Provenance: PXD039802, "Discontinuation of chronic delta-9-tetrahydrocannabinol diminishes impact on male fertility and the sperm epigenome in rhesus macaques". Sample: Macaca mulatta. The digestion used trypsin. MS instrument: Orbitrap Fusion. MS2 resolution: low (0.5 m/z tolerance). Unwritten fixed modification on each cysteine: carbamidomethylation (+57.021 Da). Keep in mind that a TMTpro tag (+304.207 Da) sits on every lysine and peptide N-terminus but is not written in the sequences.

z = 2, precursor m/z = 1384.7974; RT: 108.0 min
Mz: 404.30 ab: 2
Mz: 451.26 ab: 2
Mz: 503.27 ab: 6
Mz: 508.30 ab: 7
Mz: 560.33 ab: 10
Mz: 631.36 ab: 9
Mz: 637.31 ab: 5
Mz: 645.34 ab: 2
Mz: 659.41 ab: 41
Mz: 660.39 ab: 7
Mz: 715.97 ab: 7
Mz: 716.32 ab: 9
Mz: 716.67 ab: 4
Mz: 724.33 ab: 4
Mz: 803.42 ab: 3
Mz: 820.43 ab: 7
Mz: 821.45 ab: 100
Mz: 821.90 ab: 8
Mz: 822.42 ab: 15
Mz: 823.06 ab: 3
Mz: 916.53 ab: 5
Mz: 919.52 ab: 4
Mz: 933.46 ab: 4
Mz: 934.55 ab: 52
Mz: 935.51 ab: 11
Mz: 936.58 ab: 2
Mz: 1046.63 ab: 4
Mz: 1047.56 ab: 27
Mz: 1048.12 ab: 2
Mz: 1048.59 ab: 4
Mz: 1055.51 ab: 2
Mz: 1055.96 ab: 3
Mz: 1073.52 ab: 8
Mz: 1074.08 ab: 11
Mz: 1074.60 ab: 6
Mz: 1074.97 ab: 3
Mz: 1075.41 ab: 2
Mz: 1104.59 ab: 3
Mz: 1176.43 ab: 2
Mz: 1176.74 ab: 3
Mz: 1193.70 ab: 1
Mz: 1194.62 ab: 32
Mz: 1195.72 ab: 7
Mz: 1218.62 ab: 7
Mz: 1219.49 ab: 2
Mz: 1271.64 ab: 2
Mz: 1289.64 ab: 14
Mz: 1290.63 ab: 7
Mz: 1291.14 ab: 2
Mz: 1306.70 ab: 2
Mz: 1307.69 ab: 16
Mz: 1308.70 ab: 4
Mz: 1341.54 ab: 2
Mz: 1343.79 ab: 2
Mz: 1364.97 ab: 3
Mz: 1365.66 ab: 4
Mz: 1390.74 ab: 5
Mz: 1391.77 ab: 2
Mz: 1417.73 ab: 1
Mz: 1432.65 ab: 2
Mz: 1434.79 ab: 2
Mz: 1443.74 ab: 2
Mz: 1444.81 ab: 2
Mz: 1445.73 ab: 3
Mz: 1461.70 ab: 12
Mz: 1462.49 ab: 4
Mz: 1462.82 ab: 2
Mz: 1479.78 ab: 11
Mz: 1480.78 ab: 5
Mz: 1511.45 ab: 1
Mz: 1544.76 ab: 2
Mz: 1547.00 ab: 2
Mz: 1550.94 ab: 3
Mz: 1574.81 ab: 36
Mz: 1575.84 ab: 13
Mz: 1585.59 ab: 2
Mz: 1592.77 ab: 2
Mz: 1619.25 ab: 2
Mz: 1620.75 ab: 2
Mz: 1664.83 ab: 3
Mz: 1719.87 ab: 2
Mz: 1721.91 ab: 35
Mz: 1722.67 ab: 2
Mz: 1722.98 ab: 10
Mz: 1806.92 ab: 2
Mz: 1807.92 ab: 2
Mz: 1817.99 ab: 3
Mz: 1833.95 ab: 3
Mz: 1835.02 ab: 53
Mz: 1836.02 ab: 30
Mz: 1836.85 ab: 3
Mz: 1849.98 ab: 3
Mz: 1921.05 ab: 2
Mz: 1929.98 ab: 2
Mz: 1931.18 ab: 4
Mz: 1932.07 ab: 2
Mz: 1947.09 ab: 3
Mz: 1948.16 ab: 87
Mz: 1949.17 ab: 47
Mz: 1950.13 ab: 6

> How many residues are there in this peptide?
Number of residues: 21.

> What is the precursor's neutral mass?
The value is 2767.580 Da, the product of (m/z − 1.00728) and 2.

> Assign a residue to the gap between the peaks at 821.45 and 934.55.
Gap of 113.10 observed, consistent with residue mass 113.08 for leucine or isoleucine (L/I).

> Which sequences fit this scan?
VVGVPYQGNATALFILPSEGK
Probability: 98%
Close rivals: n/a

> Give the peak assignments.
821.45 y5, 1948.16 b16, 1835.02 b15, 934.55 y6, 1949.17 b16 isotope, 659.41 b4, 1574.81 b13, 1721.91 y14, 1194.62 y8, 1836.02 b15 isotope, 1047.56 y7 or b7, 1307.69 y9, 1289.64 b10, 1575.84 b13 isotope, 1461.70 b12, 1479.78 y11, 935.51 y6 isotope, 560.33 b3, 631.36 a4, 660.39 b4 isotope, 1218.62 b9, 1195.72 y8 isotope, 508.30 y2, 503.27 b2, 637.31 y3, 1480.78 y11 isotope, 1390.74 b11, 1308.70 y9 isotope, 1931.18 b16-NH3, 724.33 y4, 919.52 b6, 1550.94 y12, 1664.83 y13, 1817.99 b15-NH3, 1104.59 b8, 1849.98 y15, 1176.74 y8-H2O, 803.42 y5-H2O, 1932.07 b16-NH3 isotope, 1271.64 b10-H2O, 1929.98 b16-H2O, 1443.74 b12-H2O, 1219.49 b9 isotope, 1391.77 b11 isotope, 451.26 y1